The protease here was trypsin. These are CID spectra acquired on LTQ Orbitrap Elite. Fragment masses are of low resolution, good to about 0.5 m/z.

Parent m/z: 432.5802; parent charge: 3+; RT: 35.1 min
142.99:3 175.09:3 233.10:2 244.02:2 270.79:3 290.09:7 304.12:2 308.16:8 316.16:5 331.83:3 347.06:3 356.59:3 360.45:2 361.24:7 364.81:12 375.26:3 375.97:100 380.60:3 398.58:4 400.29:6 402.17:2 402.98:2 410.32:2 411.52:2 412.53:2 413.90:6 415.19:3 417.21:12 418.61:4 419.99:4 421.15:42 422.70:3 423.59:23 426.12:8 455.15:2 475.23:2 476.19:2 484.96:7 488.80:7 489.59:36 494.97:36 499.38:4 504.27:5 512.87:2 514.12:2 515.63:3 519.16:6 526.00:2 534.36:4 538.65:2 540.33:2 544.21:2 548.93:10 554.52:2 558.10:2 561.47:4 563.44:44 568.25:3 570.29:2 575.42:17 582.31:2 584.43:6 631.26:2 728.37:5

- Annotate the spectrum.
  631.26 → y5
728.37 → y6
364.81 → y6^2+
421.15 → y7^2+
494.97 → y8^2+
563.44 → y9^2+
375.97 → y9^3+
308.16 → b3
455.15 → b4
568.25 → b5
575.42 → b10^2+

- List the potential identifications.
  GIHFIPQRAEK
Probability correct: 0.99